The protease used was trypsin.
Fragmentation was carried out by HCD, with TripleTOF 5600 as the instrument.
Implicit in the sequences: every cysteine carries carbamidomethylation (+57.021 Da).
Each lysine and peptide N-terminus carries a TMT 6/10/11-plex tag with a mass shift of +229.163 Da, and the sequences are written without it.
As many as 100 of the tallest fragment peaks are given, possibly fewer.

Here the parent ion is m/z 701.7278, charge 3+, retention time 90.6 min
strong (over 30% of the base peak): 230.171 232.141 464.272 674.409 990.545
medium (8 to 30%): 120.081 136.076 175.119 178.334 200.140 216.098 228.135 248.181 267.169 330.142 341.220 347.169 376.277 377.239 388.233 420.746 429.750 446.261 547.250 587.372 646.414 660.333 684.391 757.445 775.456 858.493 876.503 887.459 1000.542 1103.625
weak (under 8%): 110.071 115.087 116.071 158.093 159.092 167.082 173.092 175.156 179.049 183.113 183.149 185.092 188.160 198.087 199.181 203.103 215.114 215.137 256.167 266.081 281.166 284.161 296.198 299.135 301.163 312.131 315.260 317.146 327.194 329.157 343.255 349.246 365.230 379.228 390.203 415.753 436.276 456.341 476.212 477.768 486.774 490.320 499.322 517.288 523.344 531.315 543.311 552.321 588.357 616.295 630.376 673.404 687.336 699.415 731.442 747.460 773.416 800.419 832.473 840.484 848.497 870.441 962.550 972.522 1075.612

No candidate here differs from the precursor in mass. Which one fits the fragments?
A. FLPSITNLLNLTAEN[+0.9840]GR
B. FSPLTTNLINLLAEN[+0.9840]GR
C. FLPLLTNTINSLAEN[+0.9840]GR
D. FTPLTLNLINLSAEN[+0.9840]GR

B fits best. The matched b and y ions number 9 for A, 16 for B, 9 for C and 6 for D.

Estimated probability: 99%
Fragment assignments: 120.081 (F immonium); 158.093 (y1-NH3); 167.082 (internal SP-H2O); 175.119 (y1); 185.092 (internal SP); 198.087 (internal TN-H2O); 200.140 (internal NL-CO); 203.103 (internal TT); 215.114 (y2-NH3); 215.137 (internal LT); 216.098 (internal TN); 228.135 (internal NL); 230.171 (tag ion); 232.141 (y2); 299.135 (internal TTN-H2O); 317.146 (internal TTN); 329.157 (y3-H2O); 330.142 (y3-NH3); 341.220 (internal NLI); 347.169 (y3); 349.246 (a1); 377.239 (b1); 436.276 (a2); 446.261 (b2-H2O); 464.272 (b2); 476.212 (y4); 543.311 (b3-H2O); 547.250 (y5); 646.414 (a4); 660.333 (y6); 674.409 (b4); 747.460 (a5); 757.445 (b5-H2O); 773.416 (y7); 775.456 (b5); 858.493 (b6-H2O); 876.503 (b6); 887.459 (y8); 962.550 (a7); 990.545 (b7); 1000.542 (y9); 1103.625 (b8)